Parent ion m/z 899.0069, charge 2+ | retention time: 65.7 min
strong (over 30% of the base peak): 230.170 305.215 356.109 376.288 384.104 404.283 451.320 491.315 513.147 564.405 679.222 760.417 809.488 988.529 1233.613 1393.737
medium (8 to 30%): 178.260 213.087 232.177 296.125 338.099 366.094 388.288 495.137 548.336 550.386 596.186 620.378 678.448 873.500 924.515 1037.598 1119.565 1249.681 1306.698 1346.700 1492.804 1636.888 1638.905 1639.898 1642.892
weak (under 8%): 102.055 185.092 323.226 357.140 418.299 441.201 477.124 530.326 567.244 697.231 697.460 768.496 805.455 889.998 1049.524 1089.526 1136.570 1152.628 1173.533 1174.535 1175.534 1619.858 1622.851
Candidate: [TMTpro]-VSGPDLDMNLK[TMTpro]
Probability: 99%
PTMs: a TMTpro tag on the N-terminus and a TMTpro tag on K11
Molecular formula: C66[13C]14H135N15[15N]4O24S
Calculated mass: 1795.9999 Da
Mass error: -0.4 ppm
Matched intensity: 57%
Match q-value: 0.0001
Protein: AHNAK nucleoprotein (Ahnak, E9Q616)
Protein's organism: Mus musculus
Measured neutral mass: 1795.999 Da
Order not fixed by the main ion series: none
Labelled peaks:
y1 451.320
y2 564.405
y3 678.448
y4 809.488
y5 924.515
y6 1037.598
y7 1152.628
y8 1249.681
y9 1306.698
y10 1393.737
b1 404.283
b2 491.315
b3 548.336
b5 760.417
b6 873.500
b7 988.529
b8 1119.565
b9 1233.613
b10 1346.700
b3-H2O 530.326
a1 376.288
precursor-H2O 2+ 889.998
int(PD-CO) 185.092
int(PD) 213.087
int(SGPD) 357.140
int(PDLD) 441.201
tag ion 305.215

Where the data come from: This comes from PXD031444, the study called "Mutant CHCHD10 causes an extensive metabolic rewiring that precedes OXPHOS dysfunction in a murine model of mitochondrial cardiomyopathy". Sample species: Mus musculus. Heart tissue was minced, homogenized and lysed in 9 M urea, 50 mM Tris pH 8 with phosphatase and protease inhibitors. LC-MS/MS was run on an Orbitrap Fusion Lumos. Sample details: material: heart. Enzyme used for proteolysis: trypsin. Recorded with HCD fragmentation (instrument: Orbitrap Fusion Lumos).